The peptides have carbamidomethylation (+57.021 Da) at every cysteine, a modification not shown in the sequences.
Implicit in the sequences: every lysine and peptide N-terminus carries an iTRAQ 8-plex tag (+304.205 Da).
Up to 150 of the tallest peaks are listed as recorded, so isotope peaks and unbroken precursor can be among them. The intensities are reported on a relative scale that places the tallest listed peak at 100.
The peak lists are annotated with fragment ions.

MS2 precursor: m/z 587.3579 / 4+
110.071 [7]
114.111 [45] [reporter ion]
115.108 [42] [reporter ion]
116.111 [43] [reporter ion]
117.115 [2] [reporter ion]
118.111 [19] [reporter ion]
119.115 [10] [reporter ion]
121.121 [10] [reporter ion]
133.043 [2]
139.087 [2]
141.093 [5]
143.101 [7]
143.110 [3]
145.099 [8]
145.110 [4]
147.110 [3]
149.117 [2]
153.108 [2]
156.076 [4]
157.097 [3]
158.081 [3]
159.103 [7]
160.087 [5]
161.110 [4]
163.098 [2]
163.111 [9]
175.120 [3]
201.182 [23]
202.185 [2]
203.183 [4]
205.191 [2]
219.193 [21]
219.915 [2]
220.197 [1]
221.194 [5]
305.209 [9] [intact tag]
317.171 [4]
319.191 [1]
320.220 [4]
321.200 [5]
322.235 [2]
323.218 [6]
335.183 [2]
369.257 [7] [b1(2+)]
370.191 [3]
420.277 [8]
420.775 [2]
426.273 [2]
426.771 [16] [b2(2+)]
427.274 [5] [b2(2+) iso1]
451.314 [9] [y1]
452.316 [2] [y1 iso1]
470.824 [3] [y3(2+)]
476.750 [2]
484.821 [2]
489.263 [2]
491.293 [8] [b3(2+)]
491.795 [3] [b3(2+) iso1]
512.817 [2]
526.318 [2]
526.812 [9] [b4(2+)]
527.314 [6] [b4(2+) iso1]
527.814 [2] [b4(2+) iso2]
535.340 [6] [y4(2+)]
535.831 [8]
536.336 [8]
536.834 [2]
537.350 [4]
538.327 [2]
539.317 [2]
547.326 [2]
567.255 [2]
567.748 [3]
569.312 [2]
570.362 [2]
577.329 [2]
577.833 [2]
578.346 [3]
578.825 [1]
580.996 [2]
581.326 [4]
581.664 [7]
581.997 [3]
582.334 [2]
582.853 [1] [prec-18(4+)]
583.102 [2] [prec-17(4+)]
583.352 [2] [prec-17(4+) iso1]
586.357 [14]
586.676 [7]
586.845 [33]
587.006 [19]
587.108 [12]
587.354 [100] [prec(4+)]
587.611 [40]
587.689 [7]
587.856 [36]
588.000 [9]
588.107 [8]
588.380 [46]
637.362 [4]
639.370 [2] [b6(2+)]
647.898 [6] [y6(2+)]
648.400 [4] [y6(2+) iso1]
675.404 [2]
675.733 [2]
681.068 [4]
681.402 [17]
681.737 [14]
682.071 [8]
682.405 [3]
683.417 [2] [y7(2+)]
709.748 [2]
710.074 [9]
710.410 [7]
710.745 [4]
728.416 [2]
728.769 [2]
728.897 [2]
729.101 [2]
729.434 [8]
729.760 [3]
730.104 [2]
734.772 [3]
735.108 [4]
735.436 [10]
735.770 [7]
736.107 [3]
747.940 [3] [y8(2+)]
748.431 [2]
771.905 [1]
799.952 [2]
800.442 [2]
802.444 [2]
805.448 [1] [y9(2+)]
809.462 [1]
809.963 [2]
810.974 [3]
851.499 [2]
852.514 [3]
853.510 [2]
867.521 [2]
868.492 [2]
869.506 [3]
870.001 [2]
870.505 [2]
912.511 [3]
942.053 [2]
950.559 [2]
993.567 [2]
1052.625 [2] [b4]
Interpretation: KDEAPQEGKK
Confidence: 99%
PTMs: only the fixed ones; Theoretical neutral mass: 2345.3989 Da; Share of listed intensity explained: 37%; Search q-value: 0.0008; Protein: Translocation protein SEC63-like (C7M84_007788, A0A423TB76); Protein positions: 721-730; Stretches of unproven order: P5-Q6, G8-K9

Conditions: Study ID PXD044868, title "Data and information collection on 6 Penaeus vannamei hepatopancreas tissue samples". Species: Penaeus vannamei. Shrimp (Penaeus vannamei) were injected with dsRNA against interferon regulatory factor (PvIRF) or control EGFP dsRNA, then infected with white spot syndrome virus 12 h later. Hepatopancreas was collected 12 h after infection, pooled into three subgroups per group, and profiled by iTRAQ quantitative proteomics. Protease used: trypsin. The experiment used Q Exactive HF as its mass spectrometer.